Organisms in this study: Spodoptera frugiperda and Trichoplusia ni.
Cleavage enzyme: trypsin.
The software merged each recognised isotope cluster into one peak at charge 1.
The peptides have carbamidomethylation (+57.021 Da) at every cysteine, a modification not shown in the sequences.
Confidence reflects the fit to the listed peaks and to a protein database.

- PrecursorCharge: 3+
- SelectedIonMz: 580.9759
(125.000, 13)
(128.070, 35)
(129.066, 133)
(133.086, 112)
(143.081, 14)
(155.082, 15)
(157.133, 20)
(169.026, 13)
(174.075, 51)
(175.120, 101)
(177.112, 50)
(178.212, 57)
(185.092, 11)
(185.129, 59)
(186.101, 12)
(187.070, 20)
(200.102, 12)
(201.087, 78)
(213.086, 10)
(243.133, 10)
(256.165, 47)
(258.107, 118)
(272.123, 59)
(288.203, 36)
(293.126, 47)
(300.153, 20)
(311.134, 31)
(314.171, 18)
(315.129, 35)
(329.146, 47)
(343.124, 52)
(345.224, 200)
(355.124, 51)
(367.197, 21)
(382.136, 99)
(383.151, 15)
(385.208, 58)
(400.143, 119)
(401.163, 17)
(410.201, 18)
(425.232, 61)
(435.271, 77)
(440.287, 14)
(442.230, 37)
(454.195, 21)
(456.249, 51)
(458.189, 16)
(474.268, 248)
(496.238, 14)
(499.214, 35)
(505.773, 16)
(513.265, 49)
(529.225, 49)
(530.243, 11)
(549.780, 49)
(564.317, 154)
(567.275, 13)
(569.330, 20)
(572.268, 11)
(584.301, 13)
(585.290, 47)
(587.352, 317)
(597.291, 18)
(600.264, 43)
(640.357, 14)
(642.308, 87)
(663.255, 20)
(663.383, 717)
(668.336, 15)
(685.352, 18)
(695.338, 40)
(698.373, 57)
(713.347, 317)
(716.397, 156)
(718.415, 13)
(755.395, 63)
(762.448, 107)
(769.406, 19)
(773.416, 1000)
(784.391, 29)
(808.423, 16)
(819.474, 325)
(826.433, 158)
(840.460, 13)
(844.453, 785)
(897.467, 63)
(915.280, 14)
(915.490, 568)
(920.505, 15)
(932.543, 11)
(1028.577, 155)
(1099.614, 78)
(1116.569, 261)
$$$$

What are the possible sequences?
{"GAEAEALALAAGELEGLR": "confident"}

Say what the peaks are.
- y1, 175.120
- y2, 288.203
- y3, 345.224
- y4, 474.268
- y5, 587.352
- y6, 716.397
- y7, 773.416
- y8, 844.453
- y9, 915.490
- y10, 1028.577
- y11, 1099.614
- b2, 129.066
- b3, 258.107
- b4, 329.146
- b5, 458.189
- b6, 529.225
- b7, 642.308
- b8, 713.347
- b9, 826.433
- b10, 897.467
- b4-18, 311.134
- b8-18, 695.338
- b9-18, 808.423
- a8, 685.352
- AA internal, 143.081
- AL-28 internal, 157.133
- AL internal, 185.129
- GE internal, 187.070
- AAG internal, 200.102
- AE internal, 201.087
- EL internal, 243.133
- ALA internal, 256.165
- AEA internal, 272.123
- GEL internal, 300.153
- EAL internal, 314.171
- AEAL internal, 385.208

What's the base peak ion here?
Assignment for m/z 773.416: y7, i.e. the last 7 residues (GELEGLR), charge 1+.